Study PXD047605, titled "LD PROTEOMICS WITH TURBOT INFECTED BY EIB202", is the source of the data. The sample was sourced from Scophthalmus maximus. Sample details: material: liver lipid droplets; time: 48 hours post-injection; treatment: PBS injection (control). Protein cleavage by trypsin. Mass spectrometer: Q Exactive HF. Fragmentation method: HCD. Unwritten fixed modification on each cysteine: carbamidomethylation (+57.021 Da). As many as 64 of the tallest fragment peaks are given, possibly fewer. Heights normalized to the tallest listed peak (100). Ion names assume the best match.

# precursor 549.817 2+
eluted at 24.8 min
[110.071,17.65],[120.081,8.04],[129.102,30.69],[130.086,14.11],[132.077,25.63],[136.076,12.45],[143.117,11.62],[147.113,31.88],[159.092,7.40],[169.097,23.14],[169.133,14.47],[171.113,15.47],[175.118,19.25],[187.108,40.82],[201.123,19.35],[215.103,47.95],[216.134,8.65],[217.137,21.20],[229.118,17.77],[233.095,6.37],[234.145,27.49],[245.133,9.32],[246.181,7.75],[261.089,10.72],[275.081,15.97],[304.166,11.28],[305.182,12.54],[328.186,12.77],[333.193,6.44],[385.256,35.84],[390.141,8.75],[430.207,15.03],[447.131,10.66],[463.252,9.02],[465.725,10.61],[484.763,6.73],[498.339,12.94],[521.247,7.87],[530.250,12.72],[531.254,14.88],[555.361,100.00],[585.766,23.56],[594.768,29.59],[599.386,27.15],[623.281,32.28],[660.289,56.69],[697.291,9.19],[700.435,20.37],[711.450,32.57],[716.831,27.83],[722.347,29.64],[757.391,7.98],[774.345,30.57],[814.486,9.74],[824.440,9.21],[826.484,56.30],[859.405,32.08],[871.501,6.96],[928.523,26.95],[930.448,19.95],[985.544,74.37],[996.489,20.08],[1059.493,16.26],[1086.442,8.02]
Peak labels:
985.544 y10
385.256 y3
599.386 y5
928.523 y9
700.435 y6
175.118 y1
171.113 b2
498.339 y4
143.117 a2
814.486 y7
871.501 y8
484.763 y10-NH3²⁺
Candidate: IGGGNTTLPLR, probability 99%
Modified residues: none | Elemental formula: C47H83N15O15 | Intensity explained: 20% | Bonds covered: 9 of 10 | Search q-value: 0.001 | Precursor neutral mass: 1097.619 Da | Peptide ends: one end was not made by the enzyme | Residues whose order the peaks leave open: P9-L10